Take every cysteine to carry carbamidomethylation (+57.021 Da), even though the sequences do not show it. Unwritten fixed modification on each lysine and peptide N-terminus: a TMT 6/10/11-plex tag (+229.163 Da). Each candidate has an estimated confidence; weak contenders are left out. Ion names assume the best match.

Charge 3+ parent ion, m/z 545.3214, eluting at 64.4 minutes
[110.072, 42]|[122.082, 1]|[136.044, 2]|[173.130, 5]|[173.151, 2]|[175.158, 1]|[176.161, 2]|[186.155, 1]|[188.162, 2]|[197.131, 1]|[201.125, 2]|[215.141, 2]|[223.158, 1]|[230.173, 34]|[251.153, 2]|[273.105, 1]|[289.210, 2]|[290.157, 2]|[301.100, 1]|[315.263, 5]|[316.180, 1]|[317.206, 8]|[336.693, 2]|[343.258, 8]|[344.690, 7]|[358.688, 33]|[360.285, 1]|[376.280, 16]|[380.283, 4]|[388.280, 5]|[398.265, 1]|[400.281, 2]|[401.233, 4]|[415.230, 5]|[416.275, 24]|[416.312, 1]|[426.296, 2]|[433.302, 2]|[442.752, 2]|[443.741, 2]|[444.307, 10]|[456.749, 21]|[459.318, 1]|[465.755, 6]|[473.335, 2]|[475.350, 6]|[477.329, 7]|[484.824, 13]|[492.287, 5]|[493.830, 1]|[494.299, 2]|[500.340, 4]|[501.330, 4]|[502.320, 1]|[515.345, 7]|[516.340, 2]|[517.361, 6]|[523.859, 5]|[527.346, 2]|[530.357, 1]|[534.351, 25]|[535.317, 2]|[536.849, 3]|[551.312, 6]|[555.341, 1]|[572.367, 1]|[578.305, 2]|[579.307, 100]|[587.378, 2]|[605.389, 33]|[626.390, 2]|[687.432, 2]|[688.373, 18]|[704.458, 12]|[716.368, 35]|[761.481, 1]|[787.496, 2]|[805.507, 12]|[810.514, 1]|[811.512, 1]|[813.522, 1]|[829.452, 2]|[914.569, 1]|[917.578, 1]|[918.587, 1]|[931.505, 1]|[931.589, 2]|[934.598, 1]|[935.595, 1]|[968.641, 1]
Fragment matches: y1+ at 376.280, y2+ at 477.329, y3+ at 534.351, y4+ at 605.389, y5+ at 704.458, y6+ at 805.507, y7+ at 918.587, b1+ at 317.206, b2+ at 416.275, b3+ at 579.307, b4+ at 716.368, b4++ at 358.688, b5+ at 829.452, b5++ at 415.230, b6++ at 465.755, y2-H2O+ at 459.318, y3-H2O+ at 516.340, y4-H2O+ at 587.378, y5-NH3+ at 687.432, y6-H2O+ at 787.496, b2-H2O+ at 398.265, b6-H2O++ at 456.749, a1+ at 289.210, a2+ at 388.280, a3+ at 551.312, a4+ at 688.373, int. TV-CO at 173.130, int. LT-H2O at 197.131, int. TV at 201.125, int. LT at 215.141, int. HL-CO at 223.158, int. HL at 251.153, int. M[Dioxidation]H-CO at 273.105, int. M[Dioxidation]H at 301.100, immonium H at 110.072, tag ion at 230.173
Possible identities:
1. SVM[Dioxidation]HLTVAGTK, 90%
Theoretical neutral mass: 1632.9275 Da
Bonds covered: 10 of 10
From protein: Polyribonucleotide nucleotidyltransferase (pnp, B8FR00)
Location: 174-184
Species: Desulfitobacterium hafniense

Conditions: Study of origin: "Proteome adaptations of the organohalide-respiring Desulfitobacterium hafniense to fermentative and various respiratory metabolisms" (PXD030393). The material is from Desulfitobacterium hafniense DCB-2. Recorded for this sample: strain: DCB-2; material: cells; extract: OFF-Gel peptide fraction; fraction: 12. The enzyme used for digestion was trypsin. MS2 spectra: HCD, acquired on Orbitrap Fusion Lumos.